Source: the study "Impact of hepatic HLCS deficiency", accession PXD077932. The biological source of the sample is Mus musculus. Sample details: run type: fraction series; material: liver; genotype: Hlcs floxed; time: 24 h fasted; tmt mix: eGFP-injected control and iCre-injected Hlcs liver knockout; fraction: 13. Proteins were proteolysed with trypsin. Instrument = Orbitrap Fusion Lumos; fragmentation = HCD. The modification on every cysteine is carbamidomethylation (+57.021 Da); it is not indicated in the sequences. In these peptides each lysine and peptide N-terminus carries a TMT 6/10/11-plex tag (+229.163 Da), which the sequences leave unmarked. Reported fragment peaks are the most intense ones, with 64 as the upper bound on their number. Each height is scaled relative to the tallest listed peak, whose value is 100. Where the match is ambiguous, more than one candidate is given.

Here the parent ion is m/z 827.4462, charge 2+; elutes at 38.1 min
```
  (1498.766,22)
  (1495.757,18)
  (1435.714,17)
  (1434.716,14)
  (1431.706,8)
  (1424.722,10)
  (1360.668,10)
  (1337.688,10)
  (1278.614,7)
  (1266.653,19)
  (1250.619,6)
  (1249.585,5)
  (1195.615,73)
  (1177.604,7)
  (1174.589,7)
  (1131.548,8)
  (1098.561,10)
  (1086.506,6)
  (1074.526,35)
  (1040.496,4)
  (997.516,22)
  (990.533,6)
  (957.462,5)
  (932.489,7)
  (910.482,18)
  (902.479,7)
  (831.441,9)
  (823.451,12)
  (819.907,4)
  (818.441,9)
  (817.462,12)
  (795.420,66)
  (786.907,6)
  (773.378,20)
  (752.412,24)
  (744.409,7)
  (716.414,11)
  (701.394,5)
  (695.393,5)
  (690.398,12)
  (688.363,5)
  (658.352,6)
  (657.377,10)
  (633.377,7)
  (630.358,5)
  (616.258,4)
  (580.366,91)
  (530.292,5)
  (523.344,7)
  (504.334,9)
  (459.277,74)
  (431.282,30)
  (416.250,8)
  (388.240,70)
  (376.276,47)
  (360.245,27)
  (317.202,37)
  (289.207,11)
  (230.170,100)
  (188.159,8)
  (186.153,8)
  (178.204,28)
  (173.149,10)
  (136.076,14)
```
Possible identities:
* SAAPTSSAGDGFK	0.99
Modified residues: only the fixed ones
Molecular formula: C66[13C]8H118N16[15N]2O24
Share of listed intensity explained: 68%
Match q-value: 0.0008
Protein match: Sterol carrier protein 2 (Scp2, P32020)
Protein's organism: Mus musculus
Neutral mass: 1652.878 Da
Cleavage: one end was not made by the enzyme
Order not fixed by the main ion series: none
Fragment ions:
* 230.170 = intact tag
* 289.207 = a1
* 317.202 = b1
* 360.245 = a2
* 376.276 = y1
* 388.240 = b2
* 431.282 = a3
* 459.277 = b3
* 523.344 = y2
* 580.366 = y3
* 657.377 = b5
* 695.393 = y4
* 716.414 = a6
* 744.409 = b6
* 752.412 = y5
* 818.441 = p-H2O++
* 823.451 = y6
* 831.441 = b7
* 902.479 = b8
* 910.482 = y7
* 997.516 = y8
* 1074.526 = b10
* 1098.561 = y9
* 1131.548 = b11
* 1177.604 = y10-H2O
* 1195.615 = y10
* 1250.619 = a12
* 1266.653 = y11
* 1278.614 = b12
* 1337.688 = y12